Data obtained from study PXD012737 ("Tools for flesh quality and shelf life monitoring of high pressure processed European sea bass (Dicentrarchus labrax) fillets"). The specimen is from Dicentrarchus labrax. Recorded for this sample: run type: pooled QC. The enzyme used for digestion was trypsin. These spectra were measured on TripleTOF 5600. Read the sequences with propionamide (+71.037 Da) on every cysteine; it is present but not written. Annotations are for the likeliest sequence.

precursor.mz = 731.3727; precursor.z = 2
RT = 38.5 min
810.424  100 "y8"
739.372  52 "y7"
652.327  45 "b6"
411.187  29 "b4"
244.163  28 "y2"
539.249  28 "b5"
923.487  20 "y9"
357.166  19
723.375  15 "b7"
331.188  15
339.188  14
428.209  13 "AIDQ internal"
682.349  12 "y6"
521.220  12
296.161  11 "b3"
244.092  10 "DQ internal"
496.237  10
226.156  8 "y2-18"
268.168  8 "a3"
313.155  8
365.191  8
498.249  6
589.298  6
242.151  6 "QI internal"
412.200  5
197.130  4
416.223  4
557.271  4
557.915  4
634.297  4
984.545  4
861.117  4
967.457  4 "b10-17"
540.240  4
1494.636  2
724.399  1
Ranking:
1. (-17.03)-QAIDQIAGGFFSPK, probability 99%
Mods: cyclisation to pyroglutamate on the N-terminus
Chemical formula: C68H100N16O20
Monoisotopic mass: 1460.7300 Da
Error: +0.6 ppm
Intensity explained: 74%
Observed mass: 1460.731 Da